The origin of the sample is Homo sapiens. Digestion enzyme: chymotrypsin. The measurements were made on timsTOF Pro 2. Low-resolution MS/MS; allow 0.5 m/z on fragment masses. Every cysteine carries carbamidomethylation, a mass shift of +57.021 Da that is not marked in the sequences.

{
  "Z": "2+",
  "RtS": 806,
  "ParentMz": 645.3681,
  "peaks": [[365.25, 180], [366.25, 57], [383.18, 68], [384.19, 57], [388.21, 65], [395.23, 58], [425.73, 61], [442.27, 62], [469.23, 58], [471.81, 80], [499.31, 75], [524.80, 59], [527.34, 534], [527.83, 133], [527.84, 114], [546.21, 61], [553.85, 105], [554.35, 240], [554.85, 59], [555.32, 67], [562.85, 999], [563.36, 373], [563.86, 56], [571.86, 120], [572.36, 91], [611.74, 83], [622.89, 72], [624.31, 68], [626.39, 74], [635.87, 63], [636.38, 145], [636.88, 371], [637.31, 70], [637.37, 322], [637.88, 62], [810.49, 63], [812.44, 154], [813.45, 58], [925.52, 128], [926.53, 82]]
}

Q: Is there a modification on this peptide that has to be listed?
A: None.

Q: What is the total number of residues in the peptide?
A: 11 amino acid residues.

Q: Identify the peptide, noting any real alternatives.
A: KINNRIADKAF
Reliability: 0.99

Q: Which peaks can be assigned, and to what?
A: y(3) +KAF 365.25; y(9)^2 524.80; b(5) 626.39; b(7) +IA 810.49; b(8) +D 925.52; b(9)^2 +K 527.34; b(10)^2 +A 562.85; y(10)-H2O^2 572.36; a(4) 442.27; prec-H2O^2 636.38; y(3)+i 366.25; b(8)+i 926.53

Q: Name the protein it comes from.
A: Clathrin light chain B (CLTB, P09497), residues 151 to 161.

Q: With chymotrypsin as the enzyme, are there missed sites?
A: It has none.

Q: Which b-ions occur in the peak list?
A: b5, b7, b8, b9 and b10.

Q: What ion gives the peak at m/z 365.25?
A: m/z 365.25 is y(3): the last 3 residues (KAF), charge 1+.